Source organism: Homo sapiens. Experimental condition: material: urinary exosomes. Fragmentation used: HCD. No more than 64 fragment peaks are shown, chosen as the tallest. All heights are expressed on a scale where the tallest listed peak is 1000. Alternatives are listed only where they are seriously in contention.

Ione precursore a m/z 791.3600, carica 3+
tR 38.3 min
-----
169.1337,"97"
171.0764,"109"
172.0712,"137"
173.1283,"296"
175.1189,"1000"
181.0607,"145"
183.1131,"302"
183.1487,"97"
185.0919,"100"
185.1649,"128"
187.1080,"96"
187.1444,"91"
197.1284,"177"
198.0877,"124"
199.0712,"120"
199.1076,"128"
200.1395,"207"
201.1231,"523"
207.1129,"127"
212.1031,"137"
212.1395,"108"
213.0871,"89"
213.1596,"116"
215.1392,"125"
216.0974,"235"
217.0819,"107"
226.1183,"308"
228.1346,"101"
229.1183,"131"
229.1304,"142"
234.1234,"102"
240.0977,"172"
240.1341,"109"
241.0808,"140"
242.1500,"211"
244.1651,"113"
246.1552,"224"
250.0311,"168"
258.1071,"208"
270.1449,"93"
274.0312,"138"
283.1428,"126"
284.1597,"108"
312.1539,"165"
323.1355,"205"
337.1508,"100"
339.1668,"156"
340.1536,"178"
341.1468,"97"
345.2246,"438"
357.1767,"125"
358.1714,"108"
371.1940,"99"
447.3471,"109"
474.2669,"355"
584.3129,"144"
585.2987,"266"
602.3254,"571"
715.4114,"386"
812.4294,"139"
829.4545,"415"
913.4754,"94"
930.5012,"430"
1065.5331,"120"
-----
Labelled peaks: 175.1189 y(1) +R | 246.1552 y(2) +A | 345.2246 y(3) +V | 474.2669 y(4) +E | 602.3254 y(5) +Q | 715.4114 y(6) +L | 829.4545 y(7) +N | 930.5012 y(8) +T | 229.1304 y(2)-NH3 | 584.3129 y(5)-H2O | 585.2987 y(5)-NH3 | 812.4294 y(7)-NH3 | 913.4754 y(8)-NH3 | 339.1668 internal QEV-H2O | 357.1767 internal QEV | 358.1714 internal DNK | 371.1940 internal LQE
Assignment: [Carbamyl]-N[Deamidated]FYDNKDLEC[Carbamidomethyl]VTNLQEVAR
Est. probability: 0.65
Not ruled out: [Carbamyl]-NFYDN[Deamidated]KDLEC[Carbamidomethyl]VTNLQEVAR - 0.20
The doubt is over which residue is modified.
Precursor neutral mass: 2371.058 Da